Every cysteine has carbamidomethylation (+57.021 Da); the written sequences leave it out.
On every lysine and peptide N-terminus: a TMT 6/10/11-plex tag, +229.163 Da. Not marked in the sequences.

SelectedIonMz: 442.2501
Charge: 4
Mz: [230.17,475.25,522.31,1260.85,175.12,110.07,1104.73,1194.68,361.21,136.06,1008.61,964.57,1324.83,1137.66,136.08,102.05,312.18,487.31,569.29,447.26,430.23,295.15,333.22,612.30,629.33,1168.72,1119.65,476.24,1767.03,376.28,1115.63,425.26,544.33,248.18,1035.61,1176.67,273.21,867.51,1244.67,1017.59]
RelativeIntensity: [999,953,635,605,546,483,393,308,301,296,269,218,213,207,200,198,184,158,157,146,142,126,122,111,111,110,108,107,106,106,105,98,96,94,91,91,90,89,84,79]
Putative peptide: MNPGEKEPIHR
Probability correct: 0.99
Could also be: -
Modifications: only the fixed ones; Monoisotopic mass: 1764.9711 Da; Precursor error: +0.1 ppm; Intensity explained: 68%; Cleavages seen: 10 of 10; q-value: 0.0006; From protein: Biorientation of chromosomes in cell division protein 1-like 1 (BOD1L1, Q8NFC6); Organism: Homo sapiens; Neutral mass: 1764.971 Da; Order not shown by the fragments: none
Ion assignments: {"imm. E": 102.05, "imm. H": 110.07, "y1": 175.12, "whole tag": 230.17, "y2-NH3": 295.15, "y2": 312.18, "a1": 333.22, "b1": 361.21, "y3": 425.26, "a2": 447.26, "b2": 475.25, "int. EK": 487.31, "y4": 522.31, "int. GEK": 544.33, "b4-NH3": 612.30, "b4": 629.33, "y6": 1008.61, "b6": 1115.63, "y7-H2O": 1119.65, "y7": 1137.66, "y8-H2O": 1176.67, "y8": 1194.68, "b7": 1244.67}

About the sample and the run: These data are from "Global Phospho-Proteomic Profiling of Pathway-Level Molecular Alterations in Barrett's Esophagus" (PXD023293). The material is from Homo sapiens. Sample details: material: esophageal biopsy; multiplexed: Barrett's esophagus, paired adjacent normal and non-Barrett's control biopsies. The enzyme used for digestion was trypsin. Acquisition instrument: Q Exactive HF-X. Fragment peaks have been charge-reduced to 1+ wherever their charge could be determined.